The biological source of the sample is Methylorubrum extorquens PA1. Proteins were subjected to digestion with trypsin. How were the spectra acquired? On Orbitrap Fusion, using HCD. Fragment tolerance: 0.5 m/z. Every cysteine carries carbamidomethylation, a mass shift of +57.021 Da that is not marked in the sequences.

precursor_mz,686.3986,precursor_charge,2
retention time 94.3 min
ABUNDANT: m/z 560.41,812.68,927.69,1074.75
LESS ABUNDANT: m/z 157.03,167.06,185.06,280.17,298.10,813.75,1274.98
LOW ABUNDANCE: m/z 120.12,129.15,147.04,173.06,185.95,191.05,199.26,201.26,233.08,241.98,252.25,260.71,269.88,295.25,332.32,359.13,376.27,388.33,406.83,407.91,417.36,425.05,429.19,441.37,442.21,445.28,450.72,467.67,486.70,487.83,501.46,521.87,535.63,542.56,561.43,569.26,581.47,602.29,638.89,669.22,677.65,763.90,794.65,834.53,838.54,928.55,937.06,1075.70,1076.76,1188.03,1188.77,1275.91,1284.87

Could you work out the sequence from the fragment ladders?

The precursor ion (m/z 686.3986, charge 2+) has a neutral mass of 1370.783 Da.

The y series goes from the C-terminus, and its starting value is water plus a proton (19.018):
y1 147.04: +128.02 = K/Q
y(n) 388.33: +241.29 = maybe K/Q + L/I; order not shown
y(n) 501.46: +113.13 = L/I
y(n) 602.29: +100.83 = T
y(n) 812.68: +210.39 = maybe L/I + P; order not shown
y(n) 927.69: +115.01 = D
y(n) 1074.75: +147.06 = F
y(n) 1188.03: +113.28 = L/I
y(n) 1274.98: +86.95 = S
Remainder from the last y ion to MH+: 96.81 = P

b ions: N-terminus first, starting mass one proton (1.007):
b2 185.06: +184.05 = maybe A + L/I, or P + S; order not shown
b3 298.10: +113.04 = L/I
b4 445.28: +147.18 = F
b5 560.41: +115.13 = D

Combined: PSLFD<210.39>TL<241.29>(K/Q). These steps give only the mass of each gap. Any L could be I.

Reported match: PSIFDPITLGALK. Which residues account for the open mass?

PI accounts for the 210.39 gap (calc. 210.137).
GAL accounts for the 241.29 gap (calc. 241.143).
Total: 1370.781 Da calculated, 1370.783 Da from the precursor.

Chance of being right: 99%
Explained peaks: 147.04 is y1; 388.33 is y4; 501.46 is y5; 602.29 is y6; 812.68 is y8; 406.83 is y8 2+; 927.69 is y9; 1074.75 is y10; 1188.03 is y11; 1274.98 is y12; 185.06 is b2; 298.10 is b3; 445.28 is b4; 560.41 is b5; 129.15 is y1-H2O; 794.65 is y8-H2O; 167.06 is b2-H2O; 280.17 is b3-H2O; 157.03 is a2; 417.36 is a4; 677.65 is parent-H2O 2+; 120.12 is immonium F; 561.43 is b5 isotope; 813.75 is y8 isotope; 928.55 is y9 isotope; 1075.70 is y10 isotope; 1275.91 is y12 isotope